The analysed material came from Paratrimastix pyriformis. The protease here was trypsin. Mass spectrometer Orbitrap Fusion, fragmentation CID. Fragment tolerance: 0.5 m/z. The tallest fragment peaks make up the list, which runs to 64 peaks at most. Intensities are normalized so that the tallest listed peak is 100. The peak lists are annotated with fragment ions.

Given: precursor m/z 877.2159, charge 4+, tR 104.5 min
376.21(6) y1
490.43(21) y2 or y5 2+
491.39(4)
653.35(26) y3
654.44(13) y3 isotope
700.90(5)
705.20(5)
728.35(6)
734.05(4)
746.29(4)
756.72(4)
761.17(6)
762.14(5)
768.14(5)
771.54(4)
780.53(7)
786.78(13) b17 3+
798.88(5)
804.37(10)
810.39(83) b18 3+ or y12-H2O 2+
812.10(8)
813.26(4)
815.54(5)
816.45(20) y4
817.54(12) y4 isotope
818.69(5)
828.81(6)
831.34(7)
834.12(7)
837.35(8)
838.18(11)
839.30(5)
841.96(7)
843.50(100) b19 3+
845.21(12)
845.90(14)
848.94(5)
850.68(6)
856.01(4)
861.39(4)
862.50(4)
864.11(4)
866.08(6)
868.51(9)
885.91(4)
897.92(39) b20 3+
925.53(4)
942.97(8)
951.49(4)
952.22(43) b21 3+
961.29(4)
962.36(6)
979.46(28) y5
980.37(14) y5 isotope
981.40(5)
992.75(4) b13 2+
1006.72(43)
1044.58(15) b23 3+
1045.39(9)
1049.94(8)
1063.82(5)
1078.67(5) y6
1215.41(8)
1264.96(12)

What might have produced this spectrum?
(tmt)-K(tmt)FQVHPDWVATTDNTTGAVYYYNK(tmt)
Confidence in the match: very high

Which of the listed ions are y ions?
y1, y3, y4, y5 and y6.

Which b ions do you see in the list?
b13, b17, b19, b20, b21 and b23.